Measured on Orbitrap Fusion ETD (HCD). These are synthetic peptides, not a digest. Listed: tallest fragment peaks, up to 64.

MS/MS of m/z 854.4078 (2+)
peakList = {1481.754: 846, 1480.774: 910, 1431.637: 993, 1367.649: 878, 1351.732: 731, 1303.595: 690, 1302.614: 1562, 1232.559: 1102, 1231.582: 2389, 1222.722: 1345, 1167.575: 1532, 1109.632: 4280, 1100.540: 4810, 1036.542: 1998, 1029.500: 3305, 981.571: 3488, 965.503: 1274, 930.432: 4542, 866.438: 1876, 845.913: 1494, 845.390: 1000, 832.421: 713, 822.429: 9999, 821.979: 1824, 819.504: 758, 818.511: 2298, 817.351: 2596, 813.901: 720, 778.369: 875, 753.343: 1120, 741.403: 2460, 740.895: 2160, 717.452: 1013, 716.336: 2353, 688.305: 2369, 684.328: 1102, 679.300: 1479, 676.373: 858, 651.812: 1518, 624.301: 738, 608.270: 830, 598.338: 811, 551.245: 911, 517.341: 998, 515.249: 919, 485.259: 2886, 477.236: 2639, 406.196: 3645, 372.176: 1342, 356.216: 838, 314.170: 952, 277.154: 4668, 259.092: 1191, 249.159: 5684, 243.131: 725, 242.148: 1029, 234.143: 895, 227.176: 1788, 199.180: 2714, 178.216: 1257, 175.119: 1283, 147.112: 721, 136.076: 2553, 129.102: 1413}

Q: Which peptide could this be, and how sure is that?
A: YLEAMAVIEHM(ox)QEK
Conf.: confident
Alternative assignments: none found

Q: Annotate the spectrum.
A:
129.102  y1-H2O+
136.076  immonium Y
147.112  y1+
243.131  LE internal
249.159  a2+
277.154  b2+
314.170  LEA internal
406.196  b3+
477.236  b4+
515.249  y8++
551.245  y4+
608.270  b5+
624.301  y5-CH4SO+
651.812  y11++
679.300  b6+
684.328  y12-CH4SO++
688.305  y5+
716.336  y12++
753.343  y6-CH4SO+
778.369  b7+
817.351  y6+
845.390  parent-H2O++
845.913  parent-NH3++
866.438  y7-CH4SO+
930.432  y7+
965.503  y8-CH4SO+
1029.500  y8+
1036.542  y9-CH4SO+
1100.540  y9+
1167.575  y10-CH4SO+
1231.582  y10+
1302.614  y11+
1367.649  y12-CH4SO+
1431.637  y12+
Likely interfering peptide: LIEEIQYTSIKTIR, 2+, precursor 853.99. Ions: y1+ 175.119, b2+ 227.176, b3+ 356.216, b4+ 485.259, y4+ 517.341, b5+ 598.338, y6+ 717.452, y7+ 818.511, y8+ 981.571, y9+ 1109.632, y10+ 1222.722